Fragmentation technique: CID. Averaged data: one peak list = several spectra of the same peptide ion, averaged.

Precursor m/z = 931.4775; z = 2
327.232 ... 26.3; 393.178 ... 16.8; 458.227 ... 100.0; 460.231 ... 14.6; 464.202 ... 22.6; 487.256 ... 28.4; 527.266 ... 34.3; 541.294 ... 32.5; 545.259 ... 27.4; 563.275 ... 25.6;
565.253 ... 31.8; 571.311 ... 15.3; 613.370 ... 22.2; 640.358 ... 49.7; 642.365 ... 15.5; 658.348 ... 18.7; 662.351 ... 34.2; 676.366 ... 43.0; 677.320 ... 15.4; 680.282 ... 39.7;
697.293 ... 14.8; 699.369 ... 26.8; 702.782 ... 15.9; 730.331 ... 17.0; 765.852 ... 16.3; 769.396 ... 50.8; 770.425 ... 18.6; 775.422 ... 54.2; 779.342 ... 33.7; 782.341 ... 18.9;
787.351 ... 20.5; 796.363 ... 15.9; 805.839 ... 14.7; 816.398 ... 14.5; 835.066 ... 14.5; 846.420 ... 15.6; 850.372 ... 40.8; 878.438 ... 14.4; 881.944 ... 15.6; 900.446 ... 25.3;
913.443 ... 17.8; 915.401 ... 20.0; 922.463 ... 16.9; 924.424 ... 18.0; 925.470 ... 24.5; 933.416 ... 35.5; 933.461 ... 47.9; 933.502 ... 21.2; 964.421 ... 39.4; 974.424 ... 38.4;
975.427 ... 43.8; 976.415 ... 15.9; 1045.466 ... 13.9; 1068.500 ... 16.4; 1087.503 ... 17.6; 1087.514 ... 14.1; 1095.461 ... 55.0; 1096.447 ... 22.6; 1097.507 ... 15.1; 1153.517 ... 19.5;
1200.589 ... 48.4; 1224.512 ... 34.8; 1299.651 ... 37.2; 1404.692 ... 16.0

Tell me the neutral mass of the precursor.
1860.940 Da = 2 × (m/z − 1.00728).

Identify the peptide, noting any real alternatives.
VAGSTFVLLC[Carbamidomethyl]DGALPGER [confident]

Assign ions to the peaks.
y4 (458.227) | y5 (571.311) | y6 (642.365) | y7 (699.369) | y9 (974.424) | y10 (1087.514) | y11 (1200.589) | y12 (1299.651) | y16^2 (846.420) | y17^2 (881.944) | b6 (563.275) | b7 (662.351) | b8 (775.422) | b14 (1404.692) | y8-H2O (796.363) | y14-NH3^2 (765.852) | b6-H2O (545.259) | precursor-H2O^2 (922.463) | internal GSTF (393.178) | y9 13C (975.427) | y9 13C2 (976.415)

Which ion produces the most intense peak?
m/z 458.227 is labelled y4, which refers to the last 4 residues (PGER), charge 1+.

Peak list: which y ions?
y4, y5, y6, y7, y9, y10, y11, y12, y16 and y17.

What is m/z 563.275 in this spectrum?
What appears at m/z 563.275 is b6, namely the first 6 residues (VAGSTF), charge 1+.

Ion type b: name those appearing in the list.
b6, b7, b8 and b14.